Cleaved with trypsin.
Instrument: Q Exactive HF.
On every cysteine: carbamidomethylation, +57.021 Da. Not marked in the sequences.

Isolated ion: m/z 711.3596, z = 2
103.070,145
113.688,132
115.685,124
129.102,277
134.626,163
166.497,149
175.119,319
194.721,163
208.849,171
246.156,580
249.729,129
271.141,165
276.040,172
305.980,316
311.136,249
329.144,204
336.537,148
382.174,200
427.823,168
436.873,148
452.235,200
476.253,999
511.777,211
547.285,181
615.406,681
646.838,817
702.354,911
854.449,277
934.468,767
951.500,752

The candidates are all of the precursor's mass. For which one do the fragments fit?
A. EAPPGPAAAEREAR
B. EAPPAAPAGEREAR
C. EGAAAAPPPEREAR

C, i.e. EGAAAAPPPEREAR. Matched fragment ions of the b and y series: 3 for A, 3 for B and 9 for C.

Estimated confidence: 0.99
Annotation: 175.119: y(1), 246.156: y(2), 271.141: internal GAAA, 311.136: b(4)-H2O, 329.144: b(4), 382.174: b(5)-H2O, 476.253: y(8)++, 511.777: y(9)++, 547.285: y(10)++, 646.838: y(13)++, 702.354: prec-H2O++, 854.449: y(7), 934.468: y(8)-NH3, 951.500: y(8)